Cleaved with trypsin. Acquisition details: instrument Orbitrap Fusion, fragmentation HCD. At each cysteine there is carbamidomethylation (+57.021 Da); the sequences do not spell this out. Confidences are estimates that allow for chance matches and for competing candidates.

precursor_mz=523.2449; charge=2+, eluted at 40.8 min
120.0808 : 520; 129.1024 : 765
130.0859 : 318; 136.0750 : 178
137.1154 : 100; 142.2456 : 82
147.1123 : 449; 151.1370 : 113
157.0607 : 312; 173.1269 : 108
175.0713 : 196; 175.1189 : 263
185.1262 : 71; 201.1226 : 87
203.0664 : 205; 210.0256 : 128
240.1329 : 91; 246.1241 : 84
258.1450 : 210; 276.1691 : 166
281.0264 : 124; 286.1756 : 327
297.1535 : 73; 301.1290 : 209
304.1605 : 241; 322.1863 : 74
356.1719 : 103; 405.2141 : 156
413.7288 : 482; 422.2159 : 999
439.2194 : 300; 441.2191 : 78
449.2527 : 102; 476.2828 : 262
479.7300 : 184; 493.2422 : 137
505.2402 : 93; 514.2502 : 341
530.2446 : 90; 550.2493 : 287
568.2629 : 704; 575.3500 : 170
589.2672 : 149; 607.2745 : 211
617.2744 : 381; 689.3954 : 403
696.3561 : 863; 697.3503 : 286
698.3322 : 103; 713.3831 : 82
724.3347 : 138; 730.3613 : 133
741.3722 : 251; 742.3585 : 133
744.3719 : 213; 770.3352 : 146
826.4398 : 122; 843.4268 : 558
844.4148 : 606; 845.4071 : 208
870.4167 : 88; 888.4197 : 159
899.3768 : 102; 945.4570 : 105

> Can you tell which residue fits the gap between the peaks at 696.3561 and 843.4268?
The match is phenylalanine (F): gap 147.0707, residue mass 147.0684.

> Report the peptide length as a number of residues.
Number of residues: 8.

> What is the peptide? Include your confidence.
SDFKEYEK, firm

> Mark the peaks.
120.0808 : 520 [immonium F]; 129.1024 : 765 [y1-H2O]
130.0859 : 318 [y1-NH3]; 136.0750 : 178 [immonium Y]
137.1154 : 100 [?]; 142.2456 : 82 [?]
147.1123 : 449 [y1]; 151.1370 : 113 [?]
157.0607 : 312 [?]; 173.1269 : 108 [?]
175.0713 : 196 [a2]; 175.1189 : 263 [?]
185.1262 : 71 [?]; 201.1226 : 87 [?]
203.0664 : 205 [b2]; 210.0256 : 128 [?]
240.1329 : 91 [?]; 246.1241 : 84 [?]
258.1450 : 210 [y2-H2O]; 276.1691 : 166 [internal FK]
281.0264 : 124 [?]; 286.1756 : 327 [?]
297.1535 : 73 [?]; 301.1290 : 209 [?]
304.1605 : 241 [?]; 322.1863 : 74 [?]
356.1719 : 103 [?]; 405.2141 : 156 [internal FKE]
413.7288 : 482 [?]; 422.2159 : 999 [y6²⁺]
439.2194 : 300 [y3]; 441.2191 : 78 [?]
449.2527 : 102 [?]; 476.2828 : 262 [?]
479.7300 : 184 [y7²⁺]; 493.2422 : 137 [?]
505.2402 : 93 [?]; 514.2502 : 341 [?]
530.2446 : 90 [?]; 550.2493 : 287 [y4-H2O]
568.2629 : 704 [y4]; 575.3500 : 170 [?]
589.2672 : 149 [b5-H2O]; 607.2745 : 211 [b5]
617.2744 : 381 [?]; 689.3954 : 403 [?]
696.3561 : 863 [y5]; 697.3503 : 286 [?]
698.3322 : 103 [?]; 713.3831 : 82 [?]
724.3347 : 138 [?]; 730.3613 : 133 [?]
741.3722 : 251 [?]; 742.3585 : 133 [?]
744.3719 : 213 [?]; 770.3352 : 146 [b6]
826.4398 : 122 [?]; 843.4268 : 558 [y6]
844.4148 : 606 [?]; 845.4071 : 208 [?]
870.4167 : 88 [?]; 888.4197 : 159 [?]
899.3768 : 102 [b7]; 945.4570 : 105 [?]

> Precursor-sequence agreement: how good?
Error -1.1 ppm vs. calculated m/z 523.2455.